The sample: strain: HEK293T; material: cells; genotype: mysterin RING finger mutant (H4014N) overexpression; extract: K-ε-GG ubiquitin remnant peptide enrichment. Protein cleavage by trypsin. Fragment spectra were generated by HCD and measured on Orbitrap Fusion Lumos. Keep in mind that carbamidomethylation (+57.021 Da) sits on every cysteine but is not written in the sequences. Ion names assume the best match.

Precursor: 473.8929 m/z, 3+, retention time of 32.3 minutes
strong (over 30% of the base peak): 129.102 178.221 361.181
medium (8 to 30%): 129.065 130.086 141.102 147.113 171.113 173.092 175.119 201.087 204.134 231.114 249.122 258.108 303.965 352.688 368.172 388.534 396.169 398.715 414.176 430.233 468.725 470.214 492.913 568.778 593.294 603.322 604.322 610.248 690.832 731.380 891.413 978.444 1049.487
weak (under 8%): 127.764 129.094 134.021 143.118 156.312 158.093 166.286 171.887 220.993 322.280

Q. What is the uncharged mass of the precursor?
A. By the relation M = (m/z − 1.00728) × 3, M is 1418.657 Da.

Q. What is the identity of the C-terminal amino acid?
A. Arginine, R.

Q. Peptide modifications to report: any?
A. Yes (a diglycine remnant of ubiquitin on K9).

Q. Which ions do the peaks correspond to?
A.
143.118: a2+
158.093: y1-NH3+
171.113: b2+
175.119: y1+
258.108: int(GAE)
361.181: y3+
603.322: y4+
731.380: y5+
891.413: y6+
978.444: y7+
1049.487: y8+

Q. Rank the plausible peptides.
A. LGAEASCQK[GG]GER, probability 99%